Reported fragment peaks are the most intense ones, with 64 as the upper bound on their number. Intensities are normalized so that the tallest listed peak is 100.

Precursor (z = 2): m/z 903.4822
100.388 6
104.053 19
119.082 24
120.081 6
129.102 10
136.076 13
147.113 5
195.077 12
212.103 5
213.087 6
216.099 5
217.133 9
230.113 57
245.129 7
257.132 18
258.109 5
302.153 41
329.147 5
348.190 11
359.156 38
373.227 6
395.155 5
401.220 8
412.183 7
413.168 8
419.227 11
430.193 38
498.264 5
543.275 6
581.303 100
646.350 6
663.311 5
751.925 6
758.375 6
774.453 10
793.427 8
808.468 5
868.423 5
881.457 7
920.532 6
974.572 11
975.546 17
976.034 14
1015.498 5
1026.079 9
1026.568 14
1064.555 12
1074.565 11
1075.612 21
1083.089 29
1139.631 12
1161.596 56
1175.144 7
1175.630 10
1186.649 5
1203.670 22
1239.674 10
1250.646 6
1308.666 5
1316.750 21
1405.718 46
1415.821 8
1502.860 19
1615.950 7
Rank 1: GLMVPFPPSSPSMALFK 0.85
Molecular formula: C85H132N18O21S2
Calculated mass: 1804.9256 Da
Cleavages seen: 6 of 16
Protein match: Uncharacterized protein (Celly_1600, F0RA80)
Protein positions: 87-103
Measured neutral mass: 1804.950 Da
Matched peaks: 104.053 (immonium M), 120.081 (immonium F), 129.102 (y1-H2O), 147.113 (y1), 302.153 (b3), 359.156 (int. SSPS), 373.227 (a4), 401.220 (b4), 581.303 (y11²⁺), 793.427 (y7), 1161.596 (y11), 1308.666 (y12), 1405.718 (y13)

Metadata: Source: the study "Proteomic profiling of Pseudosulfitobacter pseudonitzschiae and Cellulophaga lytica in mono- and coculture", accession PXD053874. Organisms in this study: Cellulophaga lytica and Pseudosulfitobacter pseudonitzschiae. Recorded for this sample: material: cells from agar colonies; medium: RMAR agar (1.2% agar). The proteins underwent trypsin digestion. Fragmentation: HCD; instrument: Orbitrap Exploris 480.